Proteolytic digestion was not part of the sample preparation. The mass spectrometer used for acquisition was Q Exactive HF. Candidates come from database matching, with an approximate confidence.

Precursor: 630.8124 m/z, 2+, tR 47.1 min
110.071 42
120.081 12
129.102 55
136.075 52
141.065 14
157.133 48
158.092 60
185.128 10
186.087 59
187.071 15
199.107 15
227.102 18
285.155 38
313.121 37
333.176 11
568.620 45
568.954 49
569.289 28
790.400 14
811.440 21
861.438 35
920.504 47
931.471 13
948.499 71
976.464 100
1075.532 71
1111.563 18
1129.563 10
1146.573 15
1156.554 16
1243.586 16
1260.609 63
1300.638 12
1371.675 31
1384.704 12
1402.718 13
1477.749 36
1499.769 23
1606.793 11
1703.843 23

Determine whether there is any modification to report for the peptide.
None to report.

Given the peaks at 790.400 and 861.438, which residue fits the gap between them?
Measured gap 71.038 versus residue mass 71.037: a match to alanine (A).

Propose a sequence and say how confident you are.
NAVDAARLHYM
Certainty: 99%

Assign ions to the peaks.
* 313.121 = y2
* 790.400 = y6
* 861.438 = y7
* 976.464 = y8
* 1075.532 = y9
* 1146.573 = y10
* 186.087 = b2
* 285.155 = b3
* 811.440 = b8
* 948.499 = b9
* 1111.563 = b10
* 931.471 = b9-NH3
* 158.092 = a2
* 920.504 = a9
* 1260.609 = p
* 187.071 = internal-DA
* 110.071 = H immonium
* 136.075 = Y immonium

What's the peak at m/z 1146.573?
For m/z 1146.573, the assignment is y10: the last 10 residues (AVDAARLHYM), charge 1+.

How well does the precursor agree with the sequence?
From the calculated m/z, 630.8113, an error of +1.7 ppm follows.

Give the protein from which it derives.
WASH complex subunit 4 (WASHC4, Q2M389, Homo sapiens), residues 623 to 633.

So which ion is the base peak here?
The peak at m/z 976.464 is y8: the last 8 residues (DAARLHYM), charge 1+.